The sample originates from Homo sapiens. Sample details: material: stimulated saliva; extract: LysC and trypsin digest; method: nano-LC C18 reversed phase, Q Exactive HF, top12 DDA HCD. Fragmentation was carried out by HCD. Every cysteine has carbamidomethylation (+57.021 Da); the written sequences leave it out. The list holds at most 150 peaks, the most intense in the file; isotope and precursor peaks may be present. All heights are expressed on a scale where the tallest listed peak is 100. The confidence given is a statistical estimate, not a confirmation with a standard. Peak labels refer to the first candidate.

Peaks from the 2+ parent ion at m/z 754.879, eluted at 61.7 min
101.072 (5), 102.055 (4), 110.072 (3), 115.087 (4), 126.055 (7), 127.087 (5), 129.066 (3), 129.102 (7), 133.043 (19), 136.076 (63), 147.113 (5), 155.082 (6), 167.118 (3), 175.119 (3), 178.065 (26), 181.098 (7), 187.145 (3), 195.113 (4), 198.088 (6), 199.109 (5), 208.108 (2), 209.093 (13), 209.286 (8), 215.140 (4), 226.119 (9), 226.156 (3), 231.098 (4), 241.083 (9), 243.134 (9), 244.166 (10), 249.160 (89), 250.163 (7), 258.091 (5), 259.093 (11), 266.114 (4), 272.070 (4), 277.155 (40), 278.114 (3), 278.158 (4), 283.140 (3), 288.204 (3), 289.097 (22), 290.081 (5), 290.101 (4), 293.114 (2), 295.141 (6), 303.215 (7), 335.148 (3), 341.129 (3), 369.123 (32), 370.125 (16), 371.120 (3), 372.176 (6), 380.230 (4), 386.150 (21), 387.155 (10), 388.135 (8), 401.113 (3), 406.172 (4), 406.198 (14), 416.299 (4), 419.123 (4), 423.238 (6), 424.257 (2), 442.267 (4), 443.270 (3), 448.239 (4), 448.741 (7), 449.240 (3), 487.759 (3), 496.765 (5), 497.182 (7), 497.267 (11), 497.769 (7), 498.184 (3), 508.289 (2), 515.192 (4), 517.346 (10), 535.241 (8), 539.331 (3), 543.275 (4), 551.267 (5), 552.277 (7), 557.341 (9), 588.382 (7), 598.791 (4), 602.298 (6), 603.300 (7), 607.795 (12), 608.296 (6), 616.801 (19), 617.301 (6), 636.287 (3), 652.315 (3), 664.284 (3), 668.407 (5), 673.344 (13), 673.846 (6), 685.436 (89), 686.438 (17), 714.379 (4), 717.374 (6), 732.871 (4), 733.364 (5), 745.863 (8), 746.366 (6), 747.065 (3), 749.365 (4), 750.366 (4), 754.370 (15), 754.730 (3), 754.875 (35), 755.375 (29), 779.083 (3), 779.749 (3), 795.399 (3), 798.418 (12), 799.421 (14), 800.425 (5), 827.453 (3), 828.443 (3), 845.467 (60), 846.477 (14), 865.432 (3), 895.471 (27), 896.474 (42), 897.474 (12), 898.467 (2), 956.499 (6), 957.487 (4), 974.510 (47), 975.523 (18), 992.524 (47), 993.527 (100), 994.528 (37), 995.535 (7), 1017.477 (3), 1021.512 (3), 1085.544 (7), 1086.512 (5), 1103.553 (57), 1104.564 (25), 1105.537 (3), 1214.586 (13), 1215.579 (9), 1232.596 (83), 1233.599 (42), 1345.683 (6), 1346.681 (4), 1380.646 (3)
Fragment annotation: 147.113 [y1 +K] | 303.215 [y2 +R] | 416.299 [y3 +L] | 517.346 [y4 +T] | 588.382 [y5 +A] | 685.436 [y6 +P] | 845.467 [y7 +C] | 423.238 [y7++] | 974.510 [y8 +E] | 487.759 [y8++] | 1103.553 [y9 +E] | 552.277 [y9++] | 1232.596 [y10 +E] | 616.801 [y10++] | 1345.683 [y11 +L] | 673.344 [y11++] | 277.155 [b2 +YL] | 406.198 [b3 +E] | 535.241 [b4 +E] | 664.284 [b5 +E] | 129.102 [y1-H2O] | 668.407 [y6-NH3] | 827.453 [y7-H2O] | 828.443 [y7-NH3] | 956.499 [y8-H2O] | 957.487 [y8-NH3] | 1085.544 [y9-H2O] | 543.275 [y9-H2O++] | 1214.586 [y10-H2O] | 607.795 [y10-H2O++] | 249.160 [a2] | 636.287 [a5] | 745.863 [precursor-H2O++] | 754.875 [precursor++] | 187.145 [internal TL-CO] | 215.140 [internal TL] | 231.098 [internal EE-CO] | 241.083 [internal EE-H2O] | 243.134 [internal LE] | 258.091 [internal CP] | 259.093 [internal EE] | 272.070 [internal EC-H2O] | 290.081 [internal EC] | 370.125 [internal EEE-H2O] | 372.176 [internal LEE] | 388.135 [internal EEE] | 401.113 [internal EEC-H2O] | 419.123 [internal EEC] | 539.331 [internal PATLR] | 102.055 [immonium E] | 133.043 [immonium C(cam)] | 136.076 [immonium Y] | 250.163 [a2 13C] | 278.158 [b2 13C] | 608.296 [y10-H2O++ 13C] | 617.301 [y10++ 13C] | 673.846 [y11++ 13C] | 686.438 [y6 13C] | 746.366 [precursor-H2O++ 13C] | 755.375 [precursor++ 13C] | 846.477 [y7 13C] | 1104.564 [y9 13C] | 1215.579 [y10-H2O 13C] | 1233.599 [y10 13C] | 1346.681 [y11 13C]
Peptide matches:
- YLEEECPATLRK, 99%
Modifications: only the fixed ones
Explained intensity: 58%
From protein: Zinc-alpha-2-glycoprotein (AZGP1, P25311)
Taxon: Homo sapiens
Order not shown by the fragments: none